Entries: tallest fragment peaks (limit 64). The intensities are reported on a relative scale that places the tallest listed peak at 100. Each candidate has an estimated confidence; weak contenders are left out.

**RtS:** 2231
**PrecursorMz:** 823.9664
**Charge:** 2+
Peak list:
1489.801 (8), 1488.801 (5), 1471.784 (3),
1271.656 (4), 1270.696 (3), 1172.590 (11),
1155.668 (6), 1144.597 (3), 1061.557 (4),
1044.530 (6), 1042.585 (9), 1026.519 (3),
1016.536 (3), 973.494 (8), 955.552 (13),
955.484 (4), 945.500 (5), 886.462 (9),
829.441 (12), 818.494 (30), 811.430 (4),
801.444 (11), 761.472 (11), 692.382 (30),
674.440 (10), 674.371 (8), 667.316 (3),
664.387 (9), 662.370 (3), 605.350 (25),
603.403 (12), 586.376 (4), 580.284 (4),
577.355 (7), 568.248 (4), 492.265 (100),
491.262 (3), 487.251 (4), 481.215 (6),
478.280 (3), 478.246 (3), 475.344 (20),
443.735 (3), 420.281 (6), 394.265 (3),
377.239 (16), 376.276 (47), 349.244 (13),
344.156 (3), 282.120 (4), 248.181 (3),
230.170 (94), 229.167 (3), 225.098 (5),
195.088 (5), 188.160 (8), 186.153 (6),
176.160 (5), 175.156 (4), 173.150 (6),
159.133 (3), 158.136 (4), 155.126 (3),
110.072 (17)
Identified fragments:
376.28 y1
475.34 y2
603.40 y3
674.44 y4
761.47 y5
818.49 y6
955.55 y7
478.28 y7++
1042.59 y8
1155.67 y9
1270.70 y10
377.24 b1
492.27 b2
605.35 b3
692.38 b4
829.44 b5
886.46 b6
443.74 b6++
973.49 b7
487.25 b7++
1044.53 b8
1172.59 b9
1271.66 b10
586.38 y3-NH3
674.37 b4-H2O
811.43 b5-H2O
955.48 b7-H2O
478.25 b7-H2O++
1026.52 b8-H2O
349.24 a1
577.36 a3
664.39 a4
801.44 a5
945.50 a7
1016.54 a8
1144.60 a9
195.09 internal HG
225.10 internal SH
282.12 internal SHG
344.16 internal GSAQ
110.07 imm(H)
230.17 intact tag
Proposed peptides:
* (+229.16)-FDLSHGSAQVK(+229.16): 0.99
Modified residues: a TMT 6/10/11-plex tag on the N-terminus and a TMT 6/10/11-plex tag on K11
Theoretical neutral mass: 1645.9194 Da
Mass error: -0.7 ppm
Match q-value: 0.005
From protein: Hemoglobin subunit alpha (HBA, P01966)
Neutral mass: 1645.918 Da
Cleavage: one end was not made by the enzyme
Order taken from the database: none

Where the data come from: The sample analysed here came from Plasmodium falciparum. Sample conditions: run type: fraction series; material: live cells; treatment: SC83288 dose series and vehicle (DMSO); thermal challenge temperature: 37 °C; TMT channels: 10-point SC83288 concentration range and DMSO; fraction: 8. Proteolysis was carried out with trypsin. The mass spectrometer used was Q Exactive, with HCD as the fragmentation method.